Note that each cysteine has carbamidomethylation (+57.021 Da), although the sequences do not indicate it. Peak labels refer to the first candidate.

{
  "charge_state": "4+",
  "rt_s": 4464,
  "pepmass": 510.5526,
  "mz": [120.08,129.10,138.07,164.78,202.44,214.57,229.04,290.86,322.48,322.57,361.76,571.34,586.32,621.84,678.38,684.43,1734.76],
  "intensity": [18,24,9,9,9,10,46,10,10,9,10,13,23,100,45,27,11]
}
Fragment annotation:
m/z 586.32: y10++
m/z 621.84: y11++ +A
m/z 678.38: y12++ +I
m/z 571.34: b5+
m/z 684.43: b6+ +I
Best hit: KVLTEIIASRTPEELRAI [60%]
Neutral mass: 2038.181 Da

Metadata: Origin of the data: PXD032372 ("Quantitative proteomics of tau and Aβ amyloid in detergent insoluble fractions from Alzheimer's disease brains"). Taxon: Homo sapiens. Experimental condition: material: frontal cortex; clinical group: Alzheimer's disease. Proteolysis was carried out with Lys-N. Spectra were acquired by HCD fragmentation; the instrument was Orbitrap Eclipse.